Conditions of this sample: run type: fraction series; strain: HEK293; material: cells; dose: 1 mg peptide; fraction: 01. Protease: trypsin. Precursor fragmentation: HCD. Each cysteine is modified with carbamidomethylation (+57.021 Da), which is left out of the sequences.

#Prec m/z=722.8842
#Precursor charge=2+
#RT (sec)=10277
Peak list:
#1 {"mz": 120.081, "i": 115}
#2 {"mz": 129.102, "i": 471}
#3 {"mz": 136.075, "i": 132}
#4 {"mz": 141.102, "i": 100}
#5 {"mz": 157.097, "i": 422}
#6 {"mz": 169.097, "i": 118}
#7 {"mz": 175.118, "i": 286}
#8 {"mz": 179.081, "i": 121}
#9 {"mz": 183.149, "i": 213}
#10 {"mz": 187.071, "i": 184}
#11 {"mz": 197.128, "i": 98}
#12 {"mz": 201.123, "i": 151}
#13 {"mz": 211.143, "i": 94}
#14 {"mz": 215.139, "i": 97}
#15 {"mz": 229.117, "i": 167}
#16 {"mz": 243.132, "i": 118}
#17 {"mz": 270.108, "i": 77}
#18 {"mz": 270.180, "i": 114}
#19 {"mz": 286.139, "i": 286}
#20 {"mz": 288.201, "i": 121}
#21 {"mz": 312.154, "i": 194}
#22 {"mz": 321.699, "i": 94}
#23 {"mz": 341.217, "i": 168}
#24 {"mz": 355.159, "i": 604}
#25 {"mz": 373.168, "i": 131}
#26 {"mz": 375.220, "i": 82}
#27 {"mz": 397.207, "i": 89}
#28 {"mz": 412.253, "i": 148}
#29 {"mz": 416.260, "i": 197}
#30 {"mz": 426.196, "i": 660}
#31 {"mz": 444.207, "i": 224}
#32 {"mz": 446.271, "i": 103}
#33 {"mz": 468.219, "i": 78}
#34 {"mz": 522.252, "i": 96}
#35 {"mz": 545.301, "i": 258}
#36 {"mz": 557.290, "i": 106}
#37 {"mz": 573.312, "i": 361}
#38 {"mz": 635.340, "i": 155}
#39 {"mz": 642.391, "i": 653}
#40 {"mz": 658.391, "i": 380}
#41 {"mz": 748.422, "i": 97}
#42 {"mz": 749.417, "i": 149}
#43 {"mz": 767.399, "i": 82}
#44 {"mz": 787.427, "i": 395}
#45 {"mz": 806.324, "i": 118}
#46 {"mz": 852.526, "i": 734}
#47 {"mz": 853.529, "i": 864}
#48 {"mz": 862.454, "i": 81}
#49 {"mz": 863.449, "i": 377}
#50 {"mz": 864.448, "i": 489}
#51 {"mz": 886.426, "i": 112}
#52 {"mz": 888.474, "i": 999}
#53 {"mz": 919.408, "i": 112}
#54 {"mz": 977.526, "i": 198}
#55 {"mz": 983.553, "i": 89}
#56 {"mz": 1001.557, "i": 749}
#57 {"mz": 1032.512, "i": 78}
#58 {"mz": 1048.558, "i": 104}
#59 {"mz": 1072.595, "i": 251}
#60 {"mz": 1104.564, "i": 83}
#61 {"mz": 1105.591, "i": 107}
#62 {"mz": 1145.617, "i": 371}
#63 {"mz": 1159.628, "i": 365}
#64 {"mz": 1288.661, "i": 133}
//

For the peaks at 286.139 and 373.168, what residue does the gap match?
Delta = 87.029; match: serine (S) (residue mass 87.032).

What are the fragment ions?
175.118 (y1), 288.201 (y2), 416.260 (y3), 545.301 (y4), 658.391 (y5), 787.427 (y6), 888.474 (y7), 1001.557 (y8), 1072.595 (y9), 1159.628 (y10), 1288.661 (y11), 157.097 (b1), 286.139 (b2), 373.168 (b3), 444.207 (b4), 557.290 (b5), 983.553 (y8-H2O), 355.159 (b3-H2O), 426.196 (b4-H2O), 129.102 (a1), 197.128 (internal LT-H2O), 215.139 (internal LT), 243.132 (internal EL)

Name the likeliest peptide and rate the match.
[+43.0058]-LESALTELEQLR (confidence 0.99)

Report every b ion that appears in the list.
b1, b2, b3, b4 and b5.